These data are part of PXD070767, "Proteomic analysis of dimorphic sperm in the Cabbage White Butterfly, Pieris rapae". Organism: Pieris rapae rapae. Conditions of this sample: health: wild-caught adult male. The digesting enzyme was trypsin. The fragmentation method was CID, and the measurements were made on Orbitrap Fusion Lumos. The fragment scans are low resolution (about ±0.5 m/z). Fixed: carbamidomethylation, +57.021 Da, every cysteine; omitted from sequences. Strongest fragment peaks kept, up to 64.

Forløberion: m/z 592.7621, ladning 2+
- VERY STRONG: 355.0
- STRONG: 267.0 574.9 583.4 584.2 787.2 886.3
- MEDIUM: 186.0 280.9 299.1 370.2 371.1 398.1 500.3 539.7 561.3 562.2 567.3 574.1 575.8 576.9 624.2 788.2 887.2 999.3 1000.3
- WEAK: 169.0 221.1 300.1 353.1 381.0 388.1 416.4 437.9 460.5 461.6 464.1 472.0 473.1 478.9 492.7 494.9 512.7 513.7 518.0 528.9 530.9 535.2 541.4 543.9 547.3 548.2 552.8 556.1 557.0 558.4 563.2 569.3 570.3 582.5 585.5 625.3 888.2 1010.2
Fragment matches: 169.0 is b2-NH3, 186.0 is b2, 299.1 is b3, 370.2 is a4, 398.1 is b4, 464.1 is y3, 500.3 is y7 2+, 561.3 is b5, 624.2 is y4, 625.3 is y4 isotope, 787.2 is y5, 788.2 is y5 isotope, 886.3 is y6, 887.2 is y6 isotope, 999.3 is y7, 1000.3 is y7 isotope, 1010.2 is b8
Proposed sequence: GQIVYCCER, 0.99
Formula: C48H77N15O16S2 | Theoretical neutral mass: 1183.5114 Da | Error: -1.5 ppm | Cleavages seen: 6 of 8 | Neutral mass: 1183.510 Da | Residues the ladder does not order: G1-Q2, C7-E8